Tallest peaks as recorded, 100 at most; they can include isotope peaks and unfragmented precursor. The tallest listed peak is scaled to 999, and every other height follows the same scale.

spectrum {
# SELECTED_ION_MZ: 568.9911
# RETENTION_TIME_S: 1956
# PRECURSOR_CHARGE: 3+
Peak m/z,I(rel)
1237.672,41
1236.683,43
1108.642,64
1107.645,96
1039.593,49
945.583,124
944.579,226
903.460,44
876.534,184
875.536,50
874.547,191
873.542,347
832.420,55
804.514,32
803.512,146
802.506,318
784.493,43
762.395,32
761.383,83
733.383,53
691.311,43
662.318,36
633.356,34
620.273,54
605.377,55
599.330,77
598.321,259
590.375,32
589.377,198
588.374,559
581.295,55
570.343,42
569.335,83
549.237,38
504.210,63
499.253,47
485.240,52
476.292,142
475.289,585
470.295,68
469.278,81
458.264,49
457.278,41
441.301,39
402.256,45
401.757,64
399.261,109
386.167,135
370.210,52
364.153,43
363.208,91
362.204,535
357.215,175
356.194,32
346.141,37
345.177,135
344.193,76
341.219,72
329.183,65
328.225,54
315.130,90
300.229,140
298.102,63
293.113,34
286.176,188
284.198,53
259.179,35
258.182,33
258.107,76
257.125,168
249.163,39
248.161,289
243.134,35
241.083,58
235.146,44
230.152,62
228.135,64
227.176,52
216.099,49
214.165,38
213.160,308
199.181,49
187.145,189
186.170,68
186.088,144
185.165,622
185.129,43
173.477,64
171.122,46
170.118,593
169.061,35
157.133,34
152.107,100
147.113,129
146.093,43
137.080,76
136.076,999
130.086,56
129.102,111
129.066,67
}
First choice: VLAGQEYAAK[hydroxyisobutyryl]IINTK
Certainty: very likely, 90%
Molecular formula: C77H129N19O24
Precursor error: +3.3 ppm
Cleavages seen: 13 of 14
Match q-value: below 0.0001
Species: Mus musculus
Stretches of unproven order: V1-L2
Assigned peaks: y1 147.113 | y2 248.161 | y3 362.204 | y4 475.289 | y5 588.374 | y6 802.506 | y6(2+) 401.757 | y7 873.542 | y8 944.579 | y9 1107.645 | y10 1236.683 | b2 213.160 | b3 284.198 | b4 341.219 | b5 469.278 | b6 598.321 | b7 761.383 | b8 832.420 | b9 903.460 | y1-H2O 129.102 | y1-NH3 130.086 | y2-H2O 230.152 | y3-H2O 344.193 | y3-NH3 345.177 | y4-H2O 457.278 | y4-NH3 458.264 | y5-NH3(2+) 286.176 | y6-H2O 784.493 | b6-NH3 581.295 | a2 185.165 | int AG 129.066 | int LA-CO 157.133 | int LA 185.129 | int GQ 186.088 | int II-CO 199.181 | int NT 216.099 | int II 227.176 | int IN 228.135 | int AGQ 257.125 | int QE 258.107 | int EY 293.113 | int K[hydroxyisobutyryl]I-CO 300.229 | int GQE 315.130 | int K[hydroxyisobutyryl]I 328.225 | int INT 329.183 | int EYA-H2O 346.141 | int AAK[hydroxyisobutyryl] 357.215 | int EYA 364.153 | int LAGQ 370.210 | int AGQE 386.167 | int AK[hydroxyisobutyryl]I 399.261 | int AAK[hydroxyisobutyryl]I 470.295 | immonium Y 136.076 | immonium Y+i 137.080 | a2+i 186.170 | b2+i 214.165 | y2+i 249.163 | y3+i 363.208 | y6(2+)+i 402.256 | y4+i 476.292 | y5+i 589.377 | y5+2i 590.375 | y6+i 803.512 | y6+2i 804.514 | y7+i 874.547 | y8+i 945.583 | y9+i 1108.642

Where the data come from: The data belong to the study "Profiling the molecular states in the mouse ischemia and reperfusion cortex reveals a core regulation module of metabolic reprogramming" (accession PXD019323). The origin of the sample is Mus musculus. The protein sample was treated with trypsin for digestion. Spectra were recorded on Q Exactive Plus using HCD fragmentation.